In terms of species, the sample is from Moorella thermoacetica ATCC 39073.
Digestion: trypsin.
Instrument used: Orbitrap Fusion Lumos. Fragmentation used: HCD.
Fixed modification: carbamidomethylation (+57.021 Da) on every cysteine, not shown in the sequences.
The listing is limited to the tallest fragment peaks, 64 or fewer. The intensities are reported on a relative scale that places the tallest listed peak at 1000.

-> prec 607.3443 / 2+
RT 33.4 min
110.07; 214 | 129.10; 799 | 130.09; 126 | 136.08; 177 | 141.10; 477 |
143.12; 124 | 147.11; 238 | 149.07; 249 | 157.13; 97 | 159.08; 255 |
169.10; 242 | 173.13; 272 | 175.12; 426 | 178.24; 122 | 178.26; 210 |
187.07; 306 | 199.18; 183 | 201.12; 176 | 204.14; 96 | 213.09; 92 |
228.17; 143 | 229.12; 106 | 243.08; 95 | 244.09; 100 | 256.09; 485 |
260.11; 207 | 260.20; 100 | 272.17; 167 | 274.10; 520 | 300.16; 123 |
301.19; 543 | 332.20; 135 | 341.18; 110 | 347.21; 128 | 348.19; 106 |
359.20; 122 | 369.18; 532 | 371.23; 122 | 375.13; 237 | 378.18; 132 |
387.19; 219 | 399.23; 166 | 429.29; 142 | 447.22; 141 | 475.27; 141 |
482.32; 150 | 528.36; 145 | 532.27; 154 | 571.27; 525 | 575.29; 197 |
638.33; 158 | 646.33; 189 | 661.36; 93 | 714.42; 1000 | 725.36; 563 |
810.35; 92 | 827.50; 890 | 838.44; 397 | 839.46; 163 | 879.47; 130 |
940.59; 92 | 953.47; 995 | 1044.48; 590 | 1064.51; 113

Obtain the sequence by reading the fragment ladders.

Given a precursor m/z of 607.3443 and a charge of 2+, the neutral mass equals 1212.674 Da.

Here is the y series, read from the C-terminus and starting from water plus a proton (19.018):
y1 147.11: +128.09 = K
y2 204.14: +57.03 = G
y3 301.19: +97.05 = P
y4 429.29: +128.10 = K
y5 528.36: +99.07 = V
y? 714.42: +186.06 = a gap that could be W, or A + D, or E + G
y? 827.50: +113.08 = L/I
y? 940.59: +113.09 = L/I
Step from the final y ion to the whole peptide (MH+): 273.09 = an unassigned stretch

b series, N-terminal end first, starting from the mass of a proton (1.007):
b? 187.07: +186.06 = a gap that could be W, or A + D, or E + G
b? 274.10: +87.03 = S
b? 387.19: +113.09 = L/I

The steps fix <gap 186.06>SLL<gap 186.06>VKPGK, where a mass stands for residues that they leave open. Any L could be I.

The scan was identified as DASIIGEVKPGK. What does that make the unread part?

- DA: calculated 186.064, observed 186.06
- GE: calculated 186.064, observed 186.06
The whole peptide comes to 1212.671 Da, against 1212.674 measured.

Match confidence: 0.99
Annotation: 129.10 (y1-H2O) | 130.09 (y1-NH3) | 147.11 (y1) | 159.08 (a2) | 187.07 (b2) | 204.14 (y2) | 256.09 (b3-H2O) | 274.10 (b3) | 300.16 (internal-IGE) | 301.19 (y3) | 359.20 (a4) | 369.18 (b4-H2O) | 371.23 (internal-SIIG) | 387.19 (b4) | 429.29 (y4) | 528.36 (y5) | 714.42 (y7) | 827.50 (y8) | 940.59 (y9)
Apparently also in the isolation window: MQDLSYQATR, 2+, precursor 606.79. Ions: 175.12 (y1) | 260.11 (b2) | 347.21 (y3) | 375.13 (b3) | 475.27 (y4) | 638.33 (y5) | 725.36 (y6) | 838.44 (y7) | 953.47 (y8)